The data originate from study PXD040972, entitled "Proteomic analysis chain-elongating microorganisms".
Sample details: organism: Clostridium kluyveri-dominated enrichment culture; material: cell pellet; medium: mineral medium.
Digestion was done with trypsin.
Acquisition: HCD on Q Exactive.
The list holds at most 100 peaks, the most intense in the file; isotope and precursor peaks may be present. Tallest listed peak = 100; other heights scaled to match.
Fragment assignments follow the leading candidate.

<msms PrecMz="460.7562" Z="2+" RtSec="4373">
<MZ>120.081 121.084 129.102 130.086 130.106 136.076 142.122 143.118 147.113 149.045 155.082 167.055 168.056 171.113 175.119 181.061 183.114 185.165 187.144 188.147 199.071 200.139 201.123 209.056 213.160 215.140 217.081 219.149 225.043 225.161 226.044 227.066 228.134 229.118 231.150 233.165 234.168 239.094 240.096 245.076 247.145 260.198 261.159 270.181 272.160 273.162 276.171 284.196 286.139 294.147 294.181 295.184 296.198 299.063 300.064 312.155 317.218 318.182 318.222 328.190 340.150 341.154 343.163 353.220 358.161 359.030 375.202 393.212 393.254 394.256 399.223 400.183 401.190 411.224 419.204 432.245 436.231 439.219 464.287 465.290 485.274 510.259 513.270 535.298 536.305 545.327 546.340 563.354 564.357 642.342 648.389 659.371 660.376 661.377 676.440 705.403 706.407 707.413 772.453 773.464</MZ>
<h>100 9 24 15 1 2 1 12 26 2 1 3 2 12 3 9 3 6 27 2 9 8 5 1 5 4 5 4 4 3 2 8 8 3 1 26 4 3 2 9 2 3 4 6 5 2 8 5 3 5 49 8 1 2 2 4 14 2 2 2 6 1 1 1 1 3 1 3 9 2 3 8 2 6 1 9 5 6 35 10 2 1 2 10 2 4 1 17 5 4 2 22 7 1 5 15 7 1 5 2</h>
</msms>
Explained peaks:
y1 +K: 147.11
y2 +F: 294.18
y4 +AV: 464.29
y5 +V: 563.35
y6 +L: 676.44
b2 +ED: 245.08
b3 +L: 358.16
y1-H2O: 129.10
y1-NH3: 130.09
y2-H2O: 276.17
b2-H2O: 227.07
b3-H2O: 340.15
b4-H2O: 439.22
b5-H2O: 510.26
a2: 217.08
internal-VA-CO: 143.12
internal-VA: 171.11
internal-LV-CO: 185.17
internal-DL-CO: 201.12
internal-LV: 213.16
internal-VF-CO: 219.15
internal-DL: 229.12
internal-VF: 247.15
internal-VAV: 270.18
internal-LVA: 284.20
internal-AVF: 318.18
internal-DLVA: 399.22
immonium F: 120.08
immonium F M+1: 121.08
y1-H2O M+1: 130.11
y2 M+1: 295.18
b3-H2O M+1: 341.15
y4 M+1: 465.29
y5 M+1: 564.36
Candidate: EDLVAVFK
Posterior probability: 99%
Modifications: none
Chemical formula: C43H69N9O13
Calculated mass: 919.5015 Da
Error: -3.9 ppm
Bond coverage: 5 of 7
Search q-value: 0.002
Neutral mass: 919.498 Da
Order not shown by the fragments: E1-D2, A5-V6
Probable second peptide in the scan: TLGIVGFGR [z=2] - y1 175.12, b2 215.14, b3 272.16, y4 436.23, y5 535.30, y7 705.40